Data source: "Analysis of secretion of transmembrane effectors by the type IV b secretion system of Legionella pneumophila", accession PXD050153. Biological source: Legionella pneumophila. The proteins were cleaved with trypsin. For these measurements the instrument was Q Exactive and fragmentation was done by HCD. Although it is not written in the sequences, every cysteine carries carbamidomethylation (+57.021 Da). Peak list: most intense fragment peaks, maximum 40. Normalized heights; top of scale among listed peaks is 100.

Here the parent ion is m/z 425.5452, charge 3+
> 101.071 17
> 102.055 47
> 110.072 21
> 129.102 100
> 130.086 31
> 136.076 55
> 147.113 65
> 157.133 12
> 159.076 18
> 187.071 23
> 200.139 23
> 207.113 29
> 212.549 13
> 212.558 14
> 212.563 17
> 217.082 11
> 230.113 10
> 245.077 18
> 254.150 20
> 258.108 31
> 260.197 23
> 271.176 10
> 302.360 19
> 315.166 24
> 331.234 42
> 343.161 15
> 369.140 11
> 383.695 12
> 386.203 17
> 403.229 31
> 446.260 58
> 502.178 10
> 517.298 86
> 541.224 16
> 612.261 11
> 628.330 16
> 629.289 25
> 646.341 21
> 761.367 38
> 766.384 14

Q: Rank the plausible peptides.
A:
* AKDAQDEADAIK 0.99

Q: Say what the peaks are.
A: 101.071 imm. Q; 102.055 imm. E; 129.102 y1-H2O; 130.086 y1-NH3; 147.113 y1; 159.076 DA-CO internal; 187.071 DA internal; 200.139 b2; 217.082 DE-CO internal; 245.077 DE internal; 258.108 ADA internal; 260.197 y2; 315.166 b3; 331.234 y3; 386.203 b4; 446.260 y4; 517.298 y5; 612.261 b6-NH3; 628.330 y6-H2O; 629.289 b6; 646.341 y6; 761.367 y7

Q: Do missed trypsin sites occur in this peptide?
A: 1 in total, after K2.

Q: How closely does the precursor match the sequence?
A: That is an error of -1.0 ppm, since the calculated m/z is 425.5456.